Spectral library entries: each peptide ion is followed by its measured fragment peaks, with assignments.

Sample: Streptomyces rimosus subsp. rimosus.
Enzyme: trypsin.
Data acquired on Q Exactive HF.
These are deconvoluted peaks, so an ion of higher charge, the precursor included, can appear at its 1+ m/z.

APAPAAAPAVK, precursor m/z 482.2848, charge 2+
70.066/105 immonium P
72.082/23 immonium V
84.081/14 immonium K-NH3
86.097/33
110.072/61
112.088/18
120.081/11
127.087/36
129.102/21 y1-H2O
141.103/80 a2
147.113/22 y1
158.093/18
169.098/123 b2
175.091/25
175.120/106
223.156/39
232.142/20
240.135/35 b3
251.151/97
311.173/18 int(APAA)
325.196/16
326.177/10
345.224/13
414.273/54 y4
422.249/29
447.247/55
454.210/15
464.282/14
465.257/69
479.263/15 b6
556.347/20 y6
578.330/11
627.384/32 y7
659.347/10
724.437/195 y8
760.396/33
795.473/25 y9
963.561/1000 p
Posterior probability: 99%